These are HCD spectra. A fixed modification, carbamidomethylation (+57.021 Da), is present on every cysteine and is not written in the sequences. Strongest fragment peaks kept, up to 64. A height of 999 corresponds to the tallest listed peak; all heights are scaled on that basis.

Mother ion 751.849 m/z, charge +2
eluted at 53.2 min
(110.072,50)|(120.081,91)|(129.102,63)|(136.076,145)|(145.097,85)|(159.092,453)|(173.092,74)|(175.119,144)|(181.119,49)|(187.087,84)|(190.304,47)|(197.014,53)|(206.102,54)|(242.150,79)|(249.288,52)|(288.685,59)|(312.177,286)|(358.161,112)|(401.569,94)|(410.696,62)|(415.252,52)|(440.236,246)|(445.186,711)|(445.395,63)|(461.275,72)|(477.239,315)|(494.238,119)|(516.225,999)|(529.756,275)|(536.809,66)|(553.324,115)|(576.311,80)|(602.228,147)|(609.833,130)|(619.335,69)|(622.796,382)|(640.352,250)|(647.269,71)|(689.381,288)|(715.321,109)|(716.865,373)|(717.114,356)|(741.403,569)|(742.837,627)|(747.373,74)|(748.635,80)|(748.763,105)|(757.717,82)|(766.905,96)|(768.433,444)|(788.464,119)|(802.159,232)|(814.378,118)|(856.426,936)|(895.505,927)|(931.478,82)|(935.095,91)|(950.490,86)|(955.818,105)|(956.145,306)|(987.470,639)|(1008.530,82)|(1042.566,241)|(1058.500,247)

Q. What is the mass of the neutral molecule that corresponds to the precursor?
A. That works out to 1501.683 Da: (m/z − 1.00728) × 2.

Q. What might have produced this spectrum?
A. (pyro)-QFWAMDTSLQHR - high, 99%

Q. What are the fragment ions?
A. imm(H) (110.07), imm(F) (120.08), imm(W) (159.09), y1 (175.12), int(LQ) (242.15), y2 (312.18), y3 (440.24), b3 (445.19), y8^2 (494.24), b4 (516.23), y9^2 (529.76), y4 (553.32), y10^2 (622.80), y5 (640.35), b5 (647.27), y6 (741.40), parent-H2O^2 (742.84), y7 (856.43), y8 (987.47), y9 (1058.50)

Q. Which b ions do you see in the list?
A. b3, b4 and b5.

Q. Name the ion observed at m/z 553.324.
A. That peak, m/z 553.324, is y4: the last 4 residues (LQHR), charge 1+.

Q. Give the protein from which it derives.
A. BMP/retinoic acid-inducible neural-specific protein 2 (BRINP2, Q9C0B6), residues 360 to 371.

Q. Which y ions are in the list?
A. y1, y2, y3, y4, y5, y6, y7, y8, y9 and y10.